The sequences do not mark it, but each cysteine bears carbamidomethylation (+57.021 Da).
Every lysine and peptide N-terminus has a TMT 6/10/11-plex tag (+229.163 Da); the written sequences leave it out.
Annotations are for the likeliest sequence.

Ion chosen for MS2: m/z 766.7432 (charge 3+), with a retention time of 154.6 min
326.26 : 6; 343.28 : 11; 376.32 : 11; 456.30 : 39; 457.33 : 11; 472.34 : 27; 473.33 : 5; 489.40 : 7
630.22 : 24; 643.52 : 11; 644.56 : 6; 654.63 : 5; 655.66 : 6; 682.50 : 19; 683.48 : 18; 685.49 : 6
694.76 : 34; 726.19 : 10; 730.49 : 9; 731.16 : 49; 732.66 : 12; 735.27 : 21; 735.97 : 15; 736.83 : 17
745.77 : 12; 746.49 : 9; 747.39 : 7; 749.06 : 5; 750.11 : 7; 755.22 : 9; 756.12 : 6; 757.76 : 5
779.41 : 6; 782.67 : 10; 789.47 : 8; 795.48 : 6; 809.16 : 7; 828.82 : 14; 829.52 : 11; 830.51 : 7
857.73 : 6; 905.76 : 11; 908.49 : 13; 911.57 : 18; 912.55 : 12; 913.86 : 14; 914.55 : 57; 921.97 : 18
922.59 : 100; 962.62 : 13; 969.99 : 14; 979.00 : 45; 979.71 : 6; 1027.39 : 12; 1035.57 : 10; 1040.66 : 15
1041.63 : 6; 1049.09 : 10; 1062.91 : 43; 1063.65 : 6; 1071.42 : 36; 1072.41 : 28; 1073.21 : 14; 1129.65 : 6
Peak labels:
456.30 → y(4)
682.50 → y(6) +PE
829.52 → y(7) +F
630.22 → y(10)++ +LCR
694.76 → y(11)++ +E
472.34 → b(2) +LE
782.67 → b(5) +PNV
911.57 → b(6) +E
1040.66 → b(7) +E
809.16 → b(11)++
857.73 → b(12)++ +P
921.97 → b(13)++ +E
1027.39 → b(15)++ +LP
1062.91 → b(16)++ +A
326.26 → y(3)-NH3
685.49 → y(11)-H2O++
750.11 → y(12)-H2O++
343.28 → y(3) or b(1)
457.33 → y(4) iso1
473.33 → b(2) iso1
830.51 → y(7) iso1
912.55 → b(6) iso1
1041.63 → b(7) iso1
ID: LEPNVEELCRFPELPAR
Probability correct: 99%
Other possibilities: nothing close
PTMs: only the fixed ones
Molecular formula: C99[13C]4H165N26[15N]O30S
Monoisotopic mass: 2297.2041 Da
Error: +1.6 ppm
Share of listed intensity explained: 35%
Cleavages seen: 10 of 16
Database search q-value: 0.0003

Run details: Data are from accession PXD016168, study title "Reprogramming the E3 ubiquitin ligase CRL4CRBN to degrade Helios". Biological source: Homo sapiens. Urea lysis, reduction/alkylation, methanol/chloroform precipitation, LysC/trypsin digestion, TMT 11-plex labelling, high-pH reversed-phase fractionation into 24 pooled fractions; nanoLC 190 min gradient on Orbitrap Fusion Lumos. Recorded for this sample: run type: fraction series; strain: Jurkat; material: cells; health: T-cell acute lymphoblastic leukemia cell line; time: 4 hours; tmt channels: vehicle (DMSO) x3, ALV1 1 µM, ALV2 1 µM; fraction: 18. For digestion, trypsin was used. MS/MS on Orbitrap Fusion Lumos, fragmentation by CID. Fragment tolerance: 0.5 m/z.